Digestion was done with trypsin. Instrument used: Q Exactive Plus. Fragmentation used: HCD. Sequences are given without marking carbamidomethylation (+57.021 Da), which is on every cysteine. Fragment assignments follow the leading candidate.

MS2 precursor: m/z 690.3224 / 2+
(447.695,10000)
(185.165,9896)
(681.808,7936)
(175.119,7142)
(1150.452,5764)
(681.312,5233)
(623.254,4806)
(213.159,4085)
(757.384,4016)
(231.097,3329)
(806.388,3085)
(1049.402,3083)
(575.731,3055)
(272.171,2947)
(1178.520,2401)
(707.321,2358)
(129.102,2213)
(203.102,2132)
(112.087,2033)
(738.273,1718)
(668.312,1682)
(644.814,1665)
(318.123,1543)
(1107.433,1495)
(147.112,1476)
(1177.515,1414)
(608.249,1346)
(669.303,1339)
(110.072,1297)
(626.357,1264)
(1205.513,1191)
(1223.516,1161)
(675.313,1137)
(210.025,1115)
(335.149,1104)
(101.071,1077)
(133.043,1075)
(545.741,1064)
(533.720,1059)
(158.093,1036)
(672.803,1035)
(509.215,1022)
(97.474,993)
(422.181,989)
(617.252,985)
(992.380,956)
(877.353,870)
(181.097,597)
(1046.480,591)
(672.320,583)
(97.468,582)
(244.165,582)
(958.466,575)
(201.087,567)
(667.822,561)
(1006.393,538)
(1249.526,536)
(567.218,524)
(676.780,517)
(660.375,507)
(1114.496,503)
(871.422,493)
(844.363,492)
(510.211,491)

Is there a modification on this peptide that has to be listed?
Yes, modified as follows: deamidation on N7.

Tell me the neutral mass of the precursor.
1378.630 Da, where the mass equals 2 times (m/z − 1.00728).

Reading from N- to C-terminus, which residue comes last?
R, that is, arginine.

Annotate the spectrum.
[(175.119, "y1"), (335.149, "y2"), (422.181, "y3"), (509.215, "y4"), (623.254, "y5"), (738.273, "y6"), (447.695, "y7^2"), (533.720, "y9^2"), (213.159, "b2"), (757.384, "b7"), (871.422, "b8"), (958.466, "b9"), (1205.513, "b11"), (158.093, "y1-17"), (318.123, "y2-17"), (877.353, "y7-17"), (992.380, "y8-17"), (1049.402, "y9-17"), (1150.452, "y10-17"), (575.731, "y10-17^2"), (1249.526, "y11-17"), (185.165, "a2"), (681.312, "precursor-18^2"), (681.808, "precursor-17^2"), (112.087, "Imm-R-17"), (133.043, "Imm-C(cam)")]

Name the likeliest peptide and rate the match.
- LVTGDRN[Deamidated]NSSCR (confidence 99%)

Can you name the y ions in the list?
y1, y2, y3, y4, y5, y6, y7 and y9.